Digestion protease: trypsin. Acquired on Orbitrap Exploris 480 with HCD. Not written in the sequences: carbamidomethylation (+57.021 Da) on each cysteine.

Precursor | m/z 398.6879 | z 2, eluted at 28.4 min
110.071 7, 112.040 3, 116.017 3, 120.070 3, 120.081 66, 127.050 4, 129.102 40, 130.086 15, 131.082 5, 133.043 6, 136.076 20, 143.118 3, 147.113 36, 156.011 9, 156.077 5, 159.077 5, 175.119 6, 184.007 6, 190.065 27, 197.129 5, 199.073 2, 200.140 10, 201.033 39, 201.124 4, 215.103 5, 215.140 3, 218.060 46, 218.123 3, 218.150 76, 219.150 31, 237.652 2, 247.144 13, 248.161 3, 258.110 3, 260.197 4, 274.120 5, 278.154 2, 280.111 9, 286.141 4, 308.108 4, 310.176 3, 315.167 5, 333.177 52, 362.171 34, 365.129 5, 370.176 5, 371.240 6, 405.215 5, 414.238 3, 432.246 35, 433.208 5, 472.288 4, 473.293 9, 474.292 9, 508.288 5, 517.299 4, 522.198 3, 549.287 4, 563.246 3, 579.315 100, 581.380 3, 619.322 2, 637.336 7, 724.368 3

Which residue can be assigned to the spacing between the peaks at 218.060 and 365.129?
The peaks are 147.069 apart, matching phenylalanine (F) with residue mass 147.068.

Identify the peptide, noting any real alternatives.
GCFVDAK - 0.99

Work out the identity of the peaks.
{"imm. F": 120.08, "y1-H2O": 129.10, "y1-NH3": 130.09, "imm. C(cam)": 133.04, "y1": 147.11, "a2": 190.07, "y2-H2O": 200.14, "y2-NH3": 201.12, "int VD": 215.10, "b2": 218.06, "y2": 218.15, "int FV-CO": 219.15, "int FV": 247.14, "int CF-CO": 280.11, "int VDA": 286.14, "int CF": 308.11, "y3-H2O": 315.17, "y3": 333.18, "int FVD": 362.17, "b3": 365.13, "y6++": 370.18, "y4-H2O": 414.24, "y4": 432.25, "int FVDA": 433.21, "y5": 579.32}

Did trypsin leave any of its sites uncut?
No missed cleavages.

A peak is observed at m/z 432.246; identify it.
The m/z 432.246 peak is y4, meaning the last 4 residues (VDAK), charge 1+.

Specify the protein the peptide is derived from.
Zona pellucida sperm-binding protein 3 (zgc:173556, A7MCA0), residues 307 to 313; it is shared, with other genes numbering 3.